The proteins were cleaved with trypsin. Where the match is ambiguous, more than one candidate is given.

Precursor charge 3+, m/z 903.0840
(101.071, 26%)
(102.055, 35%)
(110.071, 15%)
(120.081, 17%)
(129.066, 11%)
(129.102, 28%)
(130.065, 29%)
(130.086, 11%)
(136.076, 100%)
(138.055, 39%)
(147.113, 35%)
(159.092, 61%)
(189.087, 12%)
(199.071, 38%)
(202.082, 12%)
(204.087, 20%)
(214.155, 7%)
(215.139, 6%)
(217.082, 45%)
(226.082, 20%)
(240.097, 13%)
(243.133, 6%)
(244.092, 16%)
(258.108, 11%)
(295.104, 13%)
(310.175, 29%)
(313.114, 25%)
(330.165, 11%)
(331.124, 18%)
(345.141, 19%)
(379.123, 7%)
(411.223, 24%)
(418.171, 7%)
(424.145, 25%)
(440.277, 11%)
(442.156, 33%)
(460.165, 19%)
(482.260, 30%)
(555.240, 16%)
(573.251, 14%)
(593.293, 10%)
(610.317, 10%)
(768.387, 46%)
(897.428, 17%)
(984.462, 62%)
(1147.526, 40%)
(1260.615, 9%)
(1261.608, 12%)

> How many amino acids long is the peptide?
It has 24 residues.

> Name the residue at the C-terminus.
K, that is, lysine.

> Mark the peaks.
ion	m/z
y1 +K	147.113
y2 +Y	310.175
y3 +T	411.223
y4 +A	482.260
y5 +Q	610.317
y7 +GT	768.387
y8 +E	897.428
y9 +S	984.462
y10 +Y	1147.526
y11 +L	1260.615
b2 +EN	244.092
b3 +S	331.124
b4 +E	460.165
b5 +I	573.251
y1-H2O	129.102
y1-NH3	130.086
y5-NH3	593.293
b2-H2O	226.082
b3-H2O	313.114
b4-H2O	442.156
b5-H2O	555.240
a1	102.055
internal-SE-CO	189.087
internal-SE-H2O	199.071
internal-NS	202.082
internal-EI-CO	215.139
internal-SE	217.082
internal-EQ-H2O	240.097
internal-EI	243.133
internal-EQ	258.108
internal-SEI	330.165
internal-SEQ	345.141
internal-SGSW	418.171
imm. Q	101.071
imm. Y	136.076
imm. W	159.092
y11 M+1	1261.608

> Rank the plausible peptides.
ENSEILSGSWSEQLYSEGTQATYK (99%)

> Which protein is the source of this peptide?
Complement factor H (Cfh, Q91YB6), residues 28 to 51; the same sequence is also encoded elsewhere (other genes: 1).

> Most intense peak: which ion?
At m/z 136.076: imm. Y, corresponding to the immonium ion of tyrosine.

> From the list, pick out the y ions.
y1, y2, y3, y4, y5, y7, y8, y9, y10 and y11.